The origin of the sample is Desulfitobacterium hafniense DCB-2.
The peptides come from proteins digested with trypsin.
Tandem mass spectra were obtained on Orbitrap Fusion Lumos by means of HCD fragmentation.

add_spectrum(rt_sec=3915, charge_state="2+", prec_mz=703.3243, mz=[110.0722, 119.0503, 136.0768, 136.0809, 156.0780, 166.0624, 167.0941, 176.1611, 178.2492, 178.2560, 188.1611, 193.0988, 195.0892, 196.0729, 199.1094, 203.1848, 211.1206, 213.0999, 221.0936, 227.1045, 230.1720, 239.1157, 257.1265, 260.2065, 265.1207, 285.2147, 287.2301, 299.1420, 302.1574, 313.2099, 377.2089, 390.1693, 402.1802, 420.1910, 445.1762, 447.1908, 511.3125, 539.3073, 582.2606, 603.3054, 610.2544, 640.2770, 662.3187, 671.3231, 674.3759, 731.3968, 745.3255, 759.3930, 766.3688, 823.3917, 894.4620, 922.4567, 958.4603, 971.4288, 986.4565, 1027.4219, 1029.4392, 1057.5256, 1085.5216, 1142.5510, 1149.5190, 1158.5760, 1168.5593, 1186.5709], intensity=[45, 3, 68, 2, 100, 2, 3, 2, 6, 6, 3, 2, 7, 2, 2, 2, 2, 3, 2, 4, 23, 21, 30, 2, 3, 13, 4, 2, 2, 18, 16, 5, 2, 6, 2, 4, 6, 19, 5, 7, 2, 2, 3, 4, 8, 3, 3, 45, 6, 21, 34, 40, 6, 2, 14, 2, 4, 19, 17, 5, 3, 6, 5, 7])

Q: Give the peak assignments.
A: 156.0780 [y1] | 257.1265 [y2] | 420.1910 [y3] | 640.2770 [y5] | 1029.4392 [y8] | 377.2089 [b1] | 603.3054 [b3] | 766.3688 [b4] | 823.3917 [b5] | 986.4565 [b6] | 1149.5190 [b7] | 239.1157 [y2-H2O] | 402.1802 [y3-H2O] | 539.3073 [b3-CH4SO] | 759.3930 [b5-CH4SO] | 922.4567 [b6-CH4SO] | 1085.5216 [b7-CH4SO] | 1186.5709 [b8-CH4SO] | 958.4603 [a6] | 671.3231 [prec-CH4SO++] | 193.0988 [int YG-CO] | 199.1094 [int PE-CO] | 221.0936 [int YG] | 227.1045 [int PE] | 265.1207 [int YT] | 390.1693 [int PEY] | 447.1908 [int PEYG] | 610.2544 [int PEYGY] | 110.0722 [imm. H] | 136.0768 [imm. Y] | 230.1720 [whole tag]

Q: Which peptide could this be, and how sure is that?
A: [TMT6plex]-M[Oxidation]PEYGYYTH (99%)